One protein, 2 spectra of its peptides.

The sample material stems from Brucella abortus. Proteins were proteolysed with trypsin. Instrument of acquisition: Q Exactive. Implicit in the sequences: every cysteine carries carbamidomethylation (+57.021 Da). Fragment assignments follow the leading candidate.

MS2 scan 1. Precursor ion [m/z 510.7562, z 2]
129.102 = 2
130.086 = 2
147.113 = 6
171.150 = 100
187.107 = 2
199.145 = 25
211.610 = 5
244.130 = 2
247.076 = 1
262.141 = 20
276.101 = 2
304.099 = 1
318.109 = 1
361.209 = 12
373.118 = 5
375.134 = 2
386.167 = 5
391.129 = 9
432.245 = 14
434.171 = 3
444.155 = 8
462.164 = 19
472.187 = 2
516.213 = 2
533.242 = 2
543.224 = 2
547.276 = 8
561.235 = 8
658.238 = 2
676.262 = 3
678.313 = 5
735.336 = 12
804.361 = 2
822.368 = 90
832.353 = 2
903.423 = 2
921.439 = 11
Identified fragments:
* 147.113 = y1 +K
* 262.141 = y2 +D
* 361.209 = y3 +V
* 432.245 = y4 +A
* 547.276 = y5 +D
* 678.313 = y6 +M
* 735.336 = y7 +G
* 822.368 = y8 +S
* 921.439 = y9 +V
* 199.145 = b2 +VV
* 129.102 = y1-H2O
* 130.086 = y1-NH3
* 244.130 = y2-H2O
* 804.361 = y8-H2O
* 903.423 = y9-H2O
* 171.150 = a2
* 187.107 = internal VS
* 247.076 = internal MD
* 276.101 = internal SGM
* 304.099 = internal GMD
* 375.134 = internal GMDA
* 391.129 = internal SGMD
Suggested sequence: VVSGMDAVDK (99%)

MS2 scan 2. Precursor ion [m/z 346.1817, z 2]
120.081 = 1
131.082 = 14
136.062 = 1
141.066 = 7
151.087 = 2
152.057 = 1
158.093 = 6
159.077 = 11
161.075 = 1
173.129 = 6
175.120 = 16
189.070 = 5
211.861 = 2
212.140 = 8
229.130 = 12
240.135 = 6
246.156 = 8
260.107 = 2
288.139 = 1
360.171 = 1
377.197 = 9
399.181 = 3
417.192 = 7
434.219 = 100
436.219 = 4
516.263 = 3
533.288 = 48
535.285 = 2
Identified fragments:
* 175.120 = y1 +R
* 246.156 = y2 +A
* 377.197 = y3 +M
* 434.219 = y4 +G
* 533.288 = y5 +V
* 159.077 = b2 +GT
* 158.093 = y1-NH3
* 229.130 = y2-NH3
* 360.171 = y3-NH3
* 417.192 = y4-NH3
* 516.263 = y5-NH3
* 141.066 = b2-H2O
* 240.135 = b3-H2O
* 131.082 = a2
* 161.075 = internal GM-CO
* 189.070 = internal GM
* 260.107 = internal GMA
* 288.139 = internal VGM
Suggested sequence: GTVGMAR (99%)

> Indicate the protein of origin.
Probable peptidyl-prolyl cis-trans isomerase (ppi, Q57D43).

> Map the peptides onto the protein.
GTVGMAR (122-128), VVSGMDAVDK (159-168).

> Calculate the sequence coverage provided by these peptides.
Out of 196 residues, 17; that is 9%.